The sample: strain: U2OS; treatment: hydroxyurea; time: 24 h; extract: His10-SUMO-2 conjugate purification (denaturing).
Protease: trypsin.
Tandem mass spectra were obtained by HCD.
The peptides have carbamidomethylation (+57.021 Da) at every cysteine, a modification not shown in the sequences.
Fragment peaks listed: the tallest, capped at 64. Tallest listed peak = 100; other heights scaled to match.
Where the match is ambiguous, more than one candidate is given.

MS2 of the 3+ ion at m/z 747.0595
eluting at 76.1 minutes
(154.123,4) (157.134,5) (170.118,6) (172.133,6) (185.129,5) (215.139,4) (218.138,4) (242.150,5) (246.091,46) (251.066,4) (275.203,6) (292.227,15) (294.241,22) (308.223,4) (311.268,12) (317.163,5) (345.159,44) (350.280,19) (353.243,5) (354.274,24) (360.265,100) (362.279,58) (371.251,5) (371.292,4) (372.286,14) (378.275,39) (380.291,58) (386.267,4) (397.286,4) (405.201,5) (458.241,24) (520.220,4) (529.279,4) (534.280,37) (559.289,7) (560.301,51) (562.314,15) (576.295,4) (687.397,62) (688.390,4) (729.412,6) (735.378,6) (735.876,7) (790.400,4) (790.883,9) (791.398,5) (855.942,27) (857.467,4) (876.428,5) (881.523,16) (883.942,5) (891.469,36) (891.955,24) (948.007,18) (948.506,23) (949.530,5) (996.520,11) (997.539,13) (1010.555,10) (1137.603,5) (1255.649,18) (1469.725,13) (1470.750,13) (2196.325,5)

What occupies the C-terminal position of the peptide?
K, lysine.

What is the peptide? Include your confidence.
(+43.01)-AMVLALQDVNMEHLENLKK
Estimated confidence: 99%
Other candidates: -

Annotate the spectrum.
246.091 → b2
275.203 → y2
317.163 → a3
345.159 → b3
458.241 → b4
529.279 → b5
735.378 → y12^2+
735.876 → y12^2+ M+1
790.400 → y13-H2O^2+
790.883 → y13-NH3^2+
855.942 → y14^2+
881.523 → y7
891.469 → y15^2+
948.007 → y16^2+
948.506 → y16^2+ M+1
997.539 → y17^2+
1010.555 → y8
1255.649 → y10
1469.725 → y12

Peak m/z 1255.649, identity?
For m/z 1255.649, the assignment is y10: the last 10 residues (NMEHLENLKK), charge 1+.

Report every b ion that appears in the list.
b2, b3, b4 and b5.

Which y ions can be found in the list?
y2, y7, y8, y10, y12, y14, y15, y16 and y17.